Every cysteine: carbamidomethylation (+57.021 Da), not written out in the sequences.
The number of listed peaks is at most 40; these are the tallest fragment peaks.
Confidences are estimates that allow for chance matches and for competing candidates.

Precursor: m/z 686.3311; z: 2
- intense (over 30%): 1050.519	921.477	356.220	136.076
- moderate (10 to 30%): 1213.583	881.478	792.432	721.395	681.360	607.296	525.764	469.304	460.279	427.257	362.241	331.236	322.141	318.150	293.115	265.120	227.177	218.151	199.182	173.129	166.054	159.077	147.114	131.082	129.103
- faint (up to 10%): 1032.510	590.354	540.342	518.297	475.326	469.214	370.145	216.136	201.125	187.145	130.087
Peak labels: 147.114 (y1+), 362.241 (y3+), 475.326 (y4+), 590.354 (y5+), 721.395 (y6+), 792.432 (y7+), 921.477 (y8+), 1050.519 (y9+), 525.764 (y9++), 1213.583 (y10+), 607.296 (y10++), 159.077 (b2+), 322.141 (b3+), 129.103 (y1-H2O+), 130.087 (y1-NH3+), 1032.510 (y9-H2O+), 131.082 (a2+), 173.129 (int. IS-CO), 201.125 (int. IS), 216.136 (int. SK), 265.120 (int. YQ(+0.98)-CO), 293.115 (int. YQ(+0.98)), 136.076 (Imm-Y)
Likeliest peptide: SAYQ(+0.98)EAMDISKK
Confidence: firm, 99%
Alternatives: nothing close
Modifications: deamidation on Q4; Elemental formula: C58H94N14O22S; Bonds covered: 9 of 11; Organism: Homo sapiens; Observed mass: 1370.648 Da

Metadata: The sample analysed here came from Homo sapiens. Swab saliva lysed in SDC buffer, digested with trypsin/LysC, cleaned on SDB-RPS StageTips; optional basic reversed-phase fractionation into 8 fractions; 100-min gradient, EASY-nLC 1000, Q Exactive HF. Sample conditions: material: saliva; clinical group: healthy. Proteins were digested with trypsin. The fragments were produced by HCD.